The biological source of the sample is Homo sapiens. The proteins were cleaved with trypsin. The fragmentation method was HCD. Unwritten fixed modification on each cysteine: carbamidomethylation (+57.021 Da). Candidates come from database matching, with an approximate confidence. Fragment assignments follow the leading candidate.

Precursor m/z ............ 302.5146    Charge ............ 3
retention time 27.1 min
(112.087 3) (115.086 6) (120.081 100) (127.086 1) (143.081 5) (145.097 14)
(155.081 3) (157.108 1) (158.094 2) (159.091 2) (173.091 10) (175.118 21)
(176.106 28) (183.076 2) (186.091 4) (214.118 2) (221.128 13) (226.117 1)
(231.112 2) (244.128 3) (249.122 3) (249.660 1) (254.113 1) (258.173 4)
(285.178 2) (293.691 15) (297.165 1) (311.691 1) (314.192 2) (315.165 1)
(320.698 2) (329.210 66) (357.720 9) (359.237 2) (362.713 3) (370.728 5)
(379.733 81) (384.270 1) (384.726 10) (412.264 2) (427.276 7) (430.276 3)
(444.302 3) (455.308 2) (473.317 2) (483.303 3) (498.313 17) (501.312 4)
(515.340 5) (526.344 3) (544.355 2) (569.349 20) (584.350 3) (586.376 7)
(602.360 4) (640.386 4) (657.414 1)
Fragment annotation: 112.087 = immonium R-NH3 | 115.086 = int(AA-CO) | 120.081 = immonium F | 143.081 = int(AA) | 145.097 = int(TA-CO) | 155.081 = int(TA-H2O) | 157.108 = y1-H2O | 158.094 = y1-NH3 | 173.091 = int(TA) | 175.118 = y1 | 214.118 = int(AAA) | 221.128 = a2 | 226.117 = int(TAA-H2O) | 231.112 = b2-H2O | 244.128 = int(TAA) | 249.122 = b2 | 249.660 = y4-NH3^2 | 258.173 = y4^2 | 285.178 = y5-NH3^2 | 293.691 = y5^2 | 314.192 = y2-NH3 | 315.165 = int(TAAA) | 320.698 = y6-NH3^2 | 329.210 = y6^2 | 370.728 = y7-H2O^2 | 379.733 = y7^2 | 412.264 = int(AALR) | 427.276 = y3-NH3 | 444.302 = y3 | 498.313 = y4-NH3 | 515.340 = y4 | 569.349 = y5-NH3 | 586.376 = y5 | 640.386 = y6-NH3 | 657.414 = y6
Proposed peptide: FTAAALRR 99%
Modifications: none
Precursor mass error: -2.5 ppm
Intensity explained: 83%
Bond coverage: 6 of 7
Protein match: N-acetyllactosaminide beta-1,3-N-acetylglucosaminyltransferase 3 (B3GNT3, Q9Y2A9)
Residues: 278-285
Protein's organism: Homo sapiens
Measured neutral mass: 904.522 Da
Residues the ladder does not order: L6-R7